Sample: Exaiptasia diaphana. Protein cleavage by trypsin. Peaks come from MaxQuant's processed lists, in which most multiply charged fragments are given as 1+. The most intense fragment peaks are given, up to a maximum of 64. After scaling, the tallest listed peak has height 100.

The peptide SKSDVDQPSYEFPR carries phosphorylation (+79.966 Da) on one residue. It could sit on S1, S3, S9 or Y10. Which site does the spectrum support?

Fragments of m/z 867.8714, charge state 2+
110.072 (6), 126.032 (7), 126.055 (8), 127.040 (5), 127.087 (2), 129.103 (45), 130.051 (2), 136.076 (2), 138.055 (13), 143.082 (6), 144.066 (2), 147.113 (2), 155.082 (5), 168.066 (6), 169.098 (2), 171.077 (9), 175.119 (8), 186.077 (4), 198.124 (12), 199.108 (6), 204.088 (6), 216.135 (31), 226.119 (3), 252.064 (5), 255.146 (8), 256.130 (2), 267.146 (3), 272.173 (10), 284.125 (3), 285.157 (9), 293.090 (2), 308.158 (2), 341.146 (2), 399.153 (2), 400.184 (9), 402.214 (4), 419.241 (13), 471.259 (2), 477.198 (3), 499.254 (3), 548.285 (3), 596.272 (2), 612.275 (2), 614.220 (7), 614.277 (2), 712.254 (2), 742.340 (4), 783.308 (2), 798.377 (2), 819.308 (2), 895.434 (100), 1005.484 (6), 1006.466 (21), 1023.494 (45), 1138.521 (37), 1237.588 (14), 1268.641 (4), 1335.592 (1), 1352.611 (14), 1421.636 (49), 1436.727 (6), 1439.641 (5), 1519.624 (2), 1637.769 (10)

S3 fits b2 at 216.135 and y12 at 1519.624; the alternative, S1, fails to. It is S3, and not S9, that fits y7 at 895.434, y8 at 1023.494 and y9 at 1138.521. y7 at 895.434, y8 at 1023.494 and y9 at 1138.521 can be matched with the modification on S3, but not with it on Y10. The peptide is SKS(+79.97)DVDQPSYEFPR; the site is S3.

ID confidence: 98%
Interpreted peaks: 175.119 = y1 +R; 272.173 = y2 +P; 419.241 = y3 +F; 548.285 = y4 +E; 798.377 = y6 +SY; 895.434 = y7 +P; 1023.494 = y8 +Q; 1138.521 = y9 +D; 1237.588 = y10 +V; 1352.611 = y11 +D; 1519.624 = y12 +S(+79.97); 216.135 = b2 +SK; 712.254 = b6; 255.146 = y2-17; 402.214 = y3-17; 1005.484 = y8-18; 1006.466 = y8-17; 1335.592 = y11-17; 1421.636 = y12-98; 198.124 = b2-18; 199.108 = b2-17; 285.157 = b3-98; 400.184 = b4-98; 499.254 = b5-98; 614.277 = b6-98; 742.340 = b7-98; 226.119 = internal QP; 341.146 = internal DQP; 477.198 = internal PSYE; 136.076 = imm(Y)